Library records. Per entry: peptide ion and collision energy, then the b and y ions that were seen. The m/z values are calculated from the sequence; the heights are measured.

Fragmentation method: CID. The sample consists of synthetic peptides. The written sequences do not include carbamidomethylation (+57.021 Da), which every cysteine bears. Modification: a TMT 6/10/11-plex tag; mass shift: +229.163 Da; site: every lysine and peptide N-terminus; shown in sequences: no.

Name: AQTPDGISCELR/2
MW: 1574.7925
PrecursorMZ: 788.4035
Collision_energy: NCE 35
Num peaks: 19
288.203 11 y2
301.207 8 b1
429.266 13 b2
530.314 15 b3
577.276 2 y4
664.308 7 y5
742.393 84 b5
777.392 3 y6
799.415 4 b6
834.414 100 y7
912.499 11 b7
949.441 3 y8
999.531 3 b8
1046.494 29 y9
1147.541 8 y10
1159.562 4 b9
1275.600 7 y11
1288.604 17 b10
1401.688 7 b11

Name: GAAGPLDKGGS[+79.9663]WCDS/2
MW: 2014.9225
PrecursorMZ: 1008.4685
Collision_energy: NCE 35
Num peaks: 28
358.229 6 b2
429.266 12 b3
486.287 7 b4
567.187 1 y4
584.858 6 b8++
613.369 4 b9++
641.880 10 b10++
660.760 1 y9++
696.424 8 b6
717.302 1 y10++
725.379 2 b11++
734.185 1 y5
794.339 3 y12++
811.451 100 b7
818.418 7 b12++
829.858 1 y13++
848.228 5 y7
865.376 2 y14++
898.434 11 b13++
955.947 98 b14++
1168.709 9 b8
1205.486 30 y8
1225.730 2 b9
1320.513 3 y9
1433.597 2 y10
1530.650 2 y11
1587.671 3 y12
1658.708 3 y13

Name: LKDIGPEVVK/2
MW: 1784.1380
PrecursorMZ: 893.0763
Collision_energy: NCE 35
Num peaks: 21
343.254 2 b1
376.276 23 y1
475.344 12 y2
574.413 12 y3
606.374 11 b7++
655.908 7 b8++
700.512 11 b2
703.455 1 y4
705.442 7 b9++
721.953 13 y9++
800.508 14 y5
815.539 100 b3
857.529 29 y6
928.623 15 b4
970.613 51 y7
985.645 13 b5
1085.640 11 y8
1211.740 15 b7
1310.808 14 b8
1409.877 21 b9
1442.898 5 y9

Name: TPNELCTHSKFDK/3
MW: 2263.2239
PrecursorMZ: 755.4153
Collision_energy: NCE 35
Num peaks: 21
331.218 20 b1
376.276 45 y1
491.303 3 y2
498.318 7 y4++
542.314 21 b3
610.364 10 y6++
635.308 6 b9++
638.371 11 y3
660.887 12 y7++
671.356 10 b4
740.903 33 y8++
784.440 5 b5
797.445 16 y9++
813.937 6 b10++
887.472 16 b11++
944.985 91 b12++
967.514 100 y12++
995.629 6 y4
1045.519 22 b7
1082.661 6 y5
1182.578 3 b8

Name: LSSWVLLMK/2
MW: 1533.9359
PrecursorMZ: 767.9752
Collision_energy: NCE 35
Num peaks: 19
343.254 50 b1
376.276 95 y1
416.780 2 y5++
430.286 22 b2
507.316 94 y2
509.820 8 y6++
517.318 34 b3
596.852 2 y8++
620.400 83 y3
703.398 87 b4
733.484 100 y4
802.466 85 b5
832.553 63 y5
915.550 79 b6
1018.632 29 y6
1028.634 72 b7
1105.664 27 y7
1159.675 49 b8
1192.696 80 y8

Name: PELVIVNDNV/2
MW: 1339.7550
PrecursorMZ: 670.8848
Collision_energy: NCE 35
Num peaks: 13
232.129 3 y2
327.223 4 b1
347.156 4 y3
456.266 8 b2
461.199 21 y4
560.267 32 y5
569.350 51 b3
772.420 5 y7
781.502 100 b5
880.570 92 b6
885.504 3 y8
994.613 15 b7
1109.640 12 b8

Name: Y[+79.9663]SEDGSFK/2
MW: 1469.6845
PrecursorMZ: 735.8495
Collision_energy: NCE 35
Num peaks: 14
376.276 17 y1
473.200 10 b1
523.344 12 y2
560.232 8 b2
610.376 6 y3
667.398 96 y4
689.274 15 b3
782.425 11 y5
804.301 100 b4
861.323 5 b5
911.467 3 y6
948.355 2 b6
998.499 10 y7
1095.423 5 b7

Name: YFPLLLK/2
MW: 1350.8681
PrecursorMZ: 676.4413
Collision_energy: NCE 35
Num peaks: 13
376.276 21 y1
393.234 42 b1
480.328 2 y6++
489.360 21 y2
540.302 63 b2
602.444 13 y3
637.355 2 b3
715.528 6 y4
750.439 10 b4
812.581 100 y5
863.523 16 b5
959.649 41 y6
976.607 13 b6

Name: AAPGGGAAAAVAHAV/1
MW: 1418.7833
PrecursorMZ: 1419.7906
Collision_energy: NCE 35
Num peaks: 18
526.319 1 b4
583.340 3 b5
638.362 2 y7
640.362 6 b6
709.399 2 y8
711.399 17 b7
782.436 34 b8
837.458 2 y10
853.473 48 b9
894.479 4 y11
924.510 83 b10
951.501 5 y12
1023.578 100 b11
1048.553 54 y13
1094.616 92 b12
1119.591 18 y14
1231.674 87 b13
1302.712 67 b14

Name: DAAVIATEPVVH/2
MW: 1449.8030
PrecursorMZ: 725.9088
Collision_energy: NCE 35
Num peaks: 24
255.145 12 y2
345.197 10 b1
354.214 2 y3
376.701 2 y7++
416.234 5 b2
433.243 1 y8++
451.266 44 y4
487.271 11 b3
553.814 3 y11++
580.309 4 y5
586.340 36 b4
681.357 10 y6
699.424 40 b5
752.394 8 y7
770.461 31 b6
865.478 9 y8
871.509 16 b7
964.546 4 y9
1000.551 100 b8
1035.583 2 y10
1097.604 3 b9
1106.620 4 y11
1196.672 26 b10
1295.741 48 b11